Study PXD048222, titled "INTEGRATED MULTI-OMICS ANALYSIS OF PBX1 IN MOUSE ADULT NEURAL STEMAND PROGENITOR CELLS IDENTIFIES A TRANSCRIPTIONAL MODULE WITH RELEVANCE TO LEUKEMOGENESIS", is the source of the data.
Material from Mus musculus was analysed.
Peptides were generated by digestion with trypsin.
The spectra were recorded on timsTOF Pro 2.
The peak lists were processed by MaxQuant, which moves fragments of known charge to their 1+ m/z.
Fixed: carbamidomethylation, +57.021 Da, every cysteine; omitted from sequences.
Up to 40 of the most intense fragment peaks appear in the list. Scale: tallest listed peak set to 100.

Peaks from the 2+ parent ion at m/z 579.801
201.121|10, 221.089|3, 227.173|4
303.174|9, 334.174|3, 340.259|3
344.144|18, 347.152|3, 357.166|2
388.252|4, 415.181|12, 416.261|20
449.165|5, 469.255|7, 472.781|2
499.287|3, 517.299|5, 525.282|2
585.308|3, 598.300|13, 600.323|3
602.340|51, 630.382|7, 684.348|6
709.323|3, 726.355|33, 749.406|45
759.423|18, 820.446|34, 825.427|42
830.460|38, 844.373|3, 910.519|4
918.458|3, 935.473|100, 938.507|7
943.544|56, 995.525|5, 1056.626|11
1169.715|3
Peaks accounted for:
m/z 469.255: y3
m/z 598.300: y4
m/z 726.355: y5
m/z 825.427: y6
m/z 938.507: y7
m/z 995.525: y8
m/z 221.089: b2
m/z 334.174: b3
m/z 709.323: y5-NH3
Interpretation: YGIVQEFFR
How sure: 99%
Modified residues: none
Calculated mass: 1157.5869 Da
Bonds covered: 6 of 8
Precursor neutral mass: 1157.587 Da
Stretches of unproven order: F7-R9